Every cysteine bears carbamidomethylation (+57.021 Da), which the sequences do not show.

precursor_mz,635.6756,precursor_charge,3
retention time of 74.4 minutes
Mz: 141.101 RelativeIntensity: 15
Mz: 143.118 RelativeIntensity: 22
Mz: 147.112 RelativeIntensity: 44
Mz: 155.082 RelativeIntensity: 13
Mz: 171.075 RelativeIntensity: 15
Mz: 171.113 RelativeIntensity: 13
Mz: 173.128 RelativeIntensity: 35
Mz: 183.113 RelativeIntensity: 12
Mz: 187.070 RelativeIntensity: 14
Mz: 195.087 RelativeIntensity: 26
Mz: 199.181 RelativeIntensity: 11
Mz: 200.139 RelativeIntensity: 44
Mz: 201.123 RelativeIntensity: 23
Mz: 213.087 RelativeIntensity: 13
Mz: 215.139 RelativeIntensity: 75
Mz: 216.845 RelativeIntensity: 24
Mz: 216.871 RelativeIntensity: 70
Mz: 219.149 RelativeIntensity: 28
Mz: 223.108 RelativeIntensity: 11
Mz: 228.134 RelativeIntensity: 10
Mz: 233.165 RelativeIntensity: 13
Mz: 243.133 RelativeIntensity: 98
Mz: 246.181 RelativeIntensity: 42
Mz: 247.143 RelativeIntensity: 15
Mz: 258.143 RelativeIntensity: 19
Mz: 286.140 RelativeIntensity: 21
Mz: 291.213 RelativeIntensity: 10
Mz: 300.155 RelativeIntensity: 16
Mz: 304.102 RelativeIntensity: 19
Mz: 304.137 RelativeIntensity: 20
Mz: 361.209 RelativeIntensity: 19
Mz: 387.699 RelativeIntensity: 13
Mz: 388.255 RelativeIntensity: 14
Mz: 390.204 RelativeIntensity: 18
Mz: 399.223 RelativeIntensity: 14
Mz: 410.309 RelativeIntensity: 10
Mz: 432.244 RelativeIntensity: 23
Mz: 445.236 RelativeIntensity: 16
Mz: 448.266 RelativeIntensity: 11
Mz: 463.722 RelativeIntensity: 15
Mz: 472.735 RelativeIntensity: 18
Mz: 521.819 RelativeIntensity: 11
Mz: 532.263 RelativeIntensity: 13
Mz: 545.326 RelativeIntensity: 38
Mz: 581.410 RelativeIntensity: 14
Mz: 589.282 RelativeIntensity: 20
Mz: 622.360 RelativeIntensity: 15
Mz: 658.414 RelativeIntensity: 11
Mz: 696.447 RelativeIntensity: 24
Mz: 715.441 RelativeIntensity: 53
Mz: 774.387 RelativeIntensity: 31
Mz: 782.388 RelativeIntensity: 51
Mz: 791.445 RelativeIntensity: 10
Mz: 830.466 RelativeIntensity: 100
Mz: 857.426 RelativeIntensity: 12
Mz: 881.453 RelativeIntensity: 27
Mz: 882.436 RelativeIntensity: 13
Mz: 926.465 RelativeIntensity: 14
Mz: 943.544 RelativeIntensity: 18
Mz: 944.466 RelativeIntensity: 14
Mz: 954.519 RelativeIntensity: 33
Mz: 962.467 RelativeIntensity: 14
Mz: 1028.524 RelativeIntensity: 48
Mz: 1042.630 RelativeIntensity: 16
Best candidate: GHLHSLETSIDGILADVK
How sure: 99%
Modified residues: none
Chemical formula: C83H137N23O28
Calculated mass: 1904.0003 Da
Error: +2.4 ppm
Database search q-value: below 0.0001
From protein: Laminin subunit gamma-2 (LAMC2, A0AAA9ST58)
Neutral mass: 1904.005 Da
Order taken from the database: G1-H2, L3-H4, L6-E7, T8-S9
Assigned peaks:
147.112  y1+
195.087  b2+
246.181  y2+
286.140  internal-IDG
300.155  internal-LAD
361.209  y3+
387.699  b7++
399.223  internal-IDGI
432.244  y4+
445.236  b4+
472.735  b9-H2O++
532.263  b5+
545.326  y5+
658.414  y6+
715.441  y7+
774.387  b7+
830.466  y8+
857.426  b8-H2O+
943.544  y9+
944.466  b9-H2O+
962.467  b9+

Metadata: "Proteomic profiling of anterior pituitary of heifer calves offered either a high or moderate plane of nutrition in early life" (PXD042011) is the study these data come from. The origin of the sample is Bos taurus. Experimental condition: material: anterior pituitary; time: 21 weeks of age. The proteins underwent trypsin digestion. Note that the data were acquired on Q Exactive HF with HCD fragmentation.